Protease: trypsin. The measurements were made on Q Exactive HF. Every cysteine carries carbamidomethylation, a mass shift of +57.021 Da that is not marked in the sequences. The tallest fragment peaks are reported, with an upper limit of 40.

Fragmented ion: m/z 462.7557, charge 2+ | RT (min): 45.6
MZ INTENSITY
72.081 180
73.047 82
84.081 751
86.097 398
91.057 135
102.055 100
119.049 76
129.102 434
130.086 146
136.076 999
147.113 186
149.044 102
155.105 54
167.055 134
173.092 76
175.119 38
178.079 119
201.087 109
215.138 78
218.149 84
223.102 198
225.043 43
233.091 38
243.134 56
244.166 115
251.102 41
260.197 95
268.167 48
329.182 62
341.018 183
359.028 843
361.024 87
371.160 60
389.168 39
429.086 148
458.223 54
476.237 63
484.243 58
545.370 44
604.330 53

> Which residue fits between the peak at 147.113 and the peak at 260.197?
The gap equals 113.084 and corresponds to leucine or isoleucine (L/I), which has a residue mass of 113.084.

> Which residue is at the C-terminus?
Lysine, symbol K.

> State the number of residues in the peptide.
A total of 8 residues.

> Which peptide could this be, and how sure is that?
YSEATLIK, probability 98%

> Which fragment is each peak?
immonium K-NH3: 84.081
immonium L/I: 86.097
immonium E: 102.055
y1-H2O: 129.102
y1-NH3: 130.086
immonium Y: 136.076
y1: 147.113
b2-H2O: 233.091
b2: 251.102
y2: 260.197
int. SEAT: 389.168
y5: 545.370

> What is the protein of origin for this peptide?
DNA topoisomerase 1 (topA, A0A0H2UQH1), residues 463 to 470.

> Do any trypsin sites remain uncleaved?
None were missed.